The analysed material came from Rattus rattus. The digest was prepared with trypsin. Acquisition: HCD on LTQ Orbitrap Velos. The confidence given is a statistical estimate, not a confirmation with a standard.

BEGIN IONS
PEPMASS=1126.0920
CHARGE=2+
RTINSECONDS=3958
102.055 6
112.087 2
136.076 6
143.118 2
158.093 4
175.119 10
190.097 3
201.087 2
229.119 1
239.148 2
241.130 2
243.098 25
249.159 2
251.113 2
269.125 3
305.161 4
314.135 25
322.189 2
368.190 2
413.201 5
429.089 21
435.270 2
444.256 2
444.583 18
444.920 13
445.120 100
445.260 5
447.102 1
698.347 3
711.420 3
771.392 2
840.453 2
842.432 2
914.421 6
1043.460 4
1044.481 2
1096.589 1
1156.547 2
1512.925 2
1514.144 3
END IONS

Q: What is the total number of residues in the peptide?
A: The peptide has 18 residues.

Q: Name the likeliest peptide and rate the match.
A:
  (ac)-AEAVERTDELVREYLLFR	99%

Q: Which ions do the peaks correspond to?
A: {"immonium E": 102.055, "immonium R-NH3": 112.087, "immonium Y": 136.076, "y1-NH3": 158.093, "y1": 175.119, "b2": 243.098, "y2-NH3": 305.161, "b3": 314.135, "y2": 322.189, "b4": 413.201, "y3": 435.270, "b6": 698.347, "y5": 711.420, "b8": 914.421, "b9": 1043.460, "b9 isotope": 1044.481, "b10": 1156.547}

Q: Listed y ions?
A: y1, y2, y3 and y5.

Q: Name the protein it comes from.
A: WD repeat-containing protein 91 (Wdr91, B2RYI0, Rattus norvegicus), residues 2 to 19.

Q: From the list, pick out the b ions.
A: b2, b3, b4, b6, b8, b9 and b10.